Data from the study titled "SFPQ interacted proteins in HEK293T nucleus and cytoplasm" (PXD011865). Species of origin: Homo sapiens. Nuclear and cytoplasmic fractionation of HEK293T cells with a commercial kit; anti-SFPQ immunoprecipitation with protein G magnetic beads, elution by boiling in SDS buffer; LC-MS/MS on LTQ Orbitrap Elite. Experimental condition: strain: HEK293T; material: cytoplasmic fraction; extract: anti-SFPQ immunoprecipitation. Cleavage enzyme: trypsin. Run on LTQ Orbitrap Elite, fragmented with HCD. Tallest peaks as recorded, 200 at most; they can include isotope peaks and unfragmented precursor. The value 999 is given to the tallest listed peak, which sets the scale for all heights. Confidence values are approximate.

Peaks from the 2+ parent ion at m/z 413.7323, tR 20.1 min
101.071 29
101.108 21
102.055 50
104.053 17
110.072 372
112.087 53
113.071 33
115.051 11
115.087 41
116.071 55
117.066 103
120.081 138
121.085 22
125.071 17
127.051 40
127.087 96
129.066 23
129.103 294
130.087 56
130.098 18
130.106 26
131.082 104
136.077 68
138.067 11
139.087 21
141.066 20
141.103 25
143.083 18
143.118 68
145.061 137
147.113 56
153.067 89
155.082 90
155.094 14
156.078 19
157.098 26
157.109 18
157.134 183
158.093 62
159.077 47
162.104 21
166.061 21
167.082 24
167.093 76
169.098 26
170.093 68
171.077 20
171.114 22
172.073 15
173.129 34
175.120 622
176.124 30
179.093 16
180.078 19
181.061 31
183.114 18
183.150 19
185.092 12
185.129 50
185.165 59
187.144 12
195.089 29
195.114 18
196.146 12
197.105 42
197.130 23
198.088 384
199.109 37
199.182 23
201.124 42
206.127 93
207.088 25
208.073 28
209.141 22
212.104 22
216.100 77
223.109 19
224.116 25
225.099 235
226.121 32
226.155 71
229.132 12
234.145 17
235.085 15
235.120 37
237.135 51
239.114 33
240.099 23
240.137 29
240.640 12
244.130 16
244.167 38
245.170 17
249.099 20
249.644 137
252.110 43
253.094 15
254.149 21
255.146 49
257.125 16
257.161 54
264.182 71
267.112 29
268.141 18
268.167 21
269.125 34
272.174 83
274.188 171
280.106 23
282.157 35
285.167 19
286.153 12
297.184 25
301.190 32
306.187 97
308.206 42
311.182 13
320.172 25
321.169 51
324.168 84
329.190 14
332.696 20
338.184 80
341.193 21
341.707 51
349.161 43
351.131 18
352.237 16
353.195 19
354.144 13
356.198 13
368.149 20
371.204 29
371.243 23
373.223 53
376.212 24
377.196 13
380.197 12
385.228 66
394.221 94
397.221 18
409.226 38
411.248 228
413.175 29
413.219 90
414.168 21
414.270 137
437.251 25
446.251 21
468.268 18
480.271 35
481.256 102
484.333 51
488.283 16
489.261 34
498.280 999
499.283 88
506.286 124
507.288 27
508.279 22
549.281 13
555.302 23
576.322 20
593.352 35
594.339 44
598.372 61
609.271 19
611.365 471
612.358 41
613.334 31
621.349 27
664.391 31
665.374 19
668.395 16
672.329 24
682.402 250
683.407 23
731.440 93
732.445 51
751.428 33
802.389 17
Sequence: GSALSHVR
Confidence in the match: confident, 99%
Mods: none
Calculated mass: 825.4457 Da
Explained intensity: 56%
Cleavages seen: 6 of 7
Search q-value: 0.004
From protein: Protein LSM12 (LSM12, Q3MHD2)
Position in protein: 156-163
Species: Homo sapiens
Precursor neutral mass: 825.450 Da
Peptide ends: one end was not made by the enzyme
Order not shown by the fragments: G1-S2
Fragment assignments: {"175.120": "y1", "274.188": "y2", "411.248": "y3", "498.280": "y4", "249.644": "y4^2+", "611.365": "y5", "306.187": "y5^2+", "682.402": "y6", "341.707": "y6^2+", "145.061": "b2", "216.100": "b3", "157.109": "y1-H2O", "158.093": "y1-NH3", "257.161": "y2-NH3", "394.221": "y3-NH3", "480.271": "y4-H2O", "481.256": "y4-NH3", "593.352": "y5-H2O", "594.339": "y5-NH3", "297.184": "y5-H2O^2+", "664.391": "y6-H2O", "665.374": "y6-NH3", "332.696": "y6-H2O^2+", "751.428": "y7-H2O", "376.212": "y7-H2O^2+", "127.051": "b2-H2O", "198.088": "b3-H2O", "117.066": "a2", "131.082": "int(SA-CO)", "141.066": "int(SA-H2O)", "157.134": "int(AL-CO)", "159.077": "int(SA)", "173.129": "int(LS-CO)", "183.114": "int(LS-H2O)", "185.129": "int(AL)", "197.105": "int(SH-CO)", "201.124": "int(LS)", "207.088": "int(SH-H2O)", "209.141": "int(HV-CO)", "225.099": "int(SH)", "237.135": "int(HV)", "320.172": "int(LSH-H2O)", "324.168": "int(SHV)", "338.184": "int(LSH)", "437.251": "int(LSHV)", "110.072": "imm(H)", "112.087": "imm(R-NH3)", "176.124": "y1 M+1", "499.283": "y4 M+1", "683.407": "y6 M+1"}